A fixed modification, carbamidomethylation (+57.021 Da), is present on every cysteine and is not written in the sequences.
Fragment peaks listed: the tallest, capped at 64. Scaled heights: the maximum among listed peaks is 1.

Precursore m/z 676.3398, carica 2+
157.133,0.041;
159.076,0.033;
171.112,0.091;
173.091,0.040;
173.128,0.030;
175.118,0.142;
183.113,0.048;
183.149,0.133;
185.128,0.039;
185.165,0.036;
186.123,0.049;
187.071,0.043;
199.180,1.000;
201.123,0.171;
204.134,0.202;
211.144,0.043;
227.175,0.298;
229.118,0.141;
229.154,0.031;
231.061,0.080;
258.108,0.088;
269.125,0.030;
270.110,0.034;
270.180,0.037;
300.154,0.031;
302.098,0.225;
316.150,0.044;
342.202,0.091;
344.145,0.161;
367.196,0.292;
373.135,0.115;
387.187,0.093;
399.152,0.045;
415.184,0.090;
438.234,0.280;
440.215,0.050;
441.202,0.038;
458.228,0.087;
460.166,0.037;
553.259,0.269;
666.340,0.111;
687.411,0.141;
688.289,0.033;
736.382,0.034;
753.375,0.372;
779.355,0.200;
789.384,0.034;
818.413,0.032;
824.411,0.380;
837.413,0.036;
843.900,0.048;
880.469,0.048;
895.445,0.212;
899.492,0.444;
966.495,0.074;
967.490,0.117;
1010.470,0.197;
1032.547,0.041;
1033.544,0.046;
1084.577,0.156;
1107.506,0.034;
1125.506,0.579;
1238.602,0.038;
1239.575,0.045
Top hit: LLDDAASLDAYGK - very strong
Modifications: none
Molecular formula: C59H94N14O22
Error: -1.2 ppm
Protein match: D-2-hydroxyglutarate dehydrogenase (PA0317, Q9I6H4)
Measured neutral mass: 1350.665 Da
Order not fixed by the main ion series: G12-K13
Matched peaks:
157.133,0.041 = unassigned;
159.076,0.033 = internal AS;
171.112,0.091 = unassigned;
173.091,0.040 = unassigned;
173.128,0.030 = internal SL-CO;
175.118,0.142 = unassigned;
183.113,0.048 = internal SL-H2O;
183.149,0.133 = unassigned;
185.128,0.039 = unassigned;
185.165,0.036 = unassigned;
186.123,0.049 = y2-H2O;
187.071,0.043 = internal DA;
199.180,1.000 = a2;
201.123,0.171 = internal SL;
204.134,0.202 = y2;
211.144,0.043 = unassigned;
227.175,0.298 = b2;
229.118,0.141 = internal LD;
229.154,0.031 = unassigned;
231.061,0.080 = internal DD;
258.108,0.088 = internal DAA;
269.125,0.030 = unassigned;
270.110,0.034 = unassigned;
270.180,0.037 = unassigned;
300.154,0.031 = internal LDA;
302.098,0.225 = internal DDA;
316.150,0.044 = internal SLD;
342.202,0.091 = b3;
344.145,0.161 = internal LDD;
367.196,0.292 = y3;
373.135,0.115 = internal DDAA;
387.187,0.093 = internal ASLD;
399.152,0.045 = unassigned;
415.184,0.090 = internal LDDA;
438.234,0.280 = y4;
440.215,0.050 = unassigned;
441.202,0.038 = unassigned;
458.228,0.087 = unassigned;
460.166,0.037 = unassigned;
553.259,0.269 = y5;
666.340,0.111 = y6;
687.411,0.141 = unassigned;
688.289,0.033 = unassigned;
736.382,0.034 = unassigned;
753.375,0.372 = y7;
779.355,0.200 = unassigned;
789.384,0.034 = unassigned;
818.413,0.032 = unassigned;
824.411,0.380 = y8;
837.413,0.036 = unassigned;
843.900,0.048 = unassigned;
880.469,0.048 = unassigned;
895.445,0.212 = y9;
899.492,0.444 = unassigned;
966.495,0.074 = unassigned;
967.490,0.117 = unassigned;
1010.470,0.197 = y10;
1032.547,0.041 = unassigned;
1033.544,0.046 = unassigned;
1084.577,0.156 = unassigned;
1107.506,0.034 = y11-H2O;
1125.506,0.579 = y11;
1238.602,0.038 = y12;
1239.575,0.045 = unassigned

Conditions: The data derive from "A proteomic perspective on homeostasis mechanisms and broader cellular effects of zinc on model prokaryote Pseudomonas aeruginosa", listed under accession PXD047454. Source species: Pseudomonas aeruginosa PAO1. The sample: material: cells; medium: M9 minimal medium; time: 16 h (mid-log phase). Proteolysis was carried out with trypsin. Recorded on Q Exactive.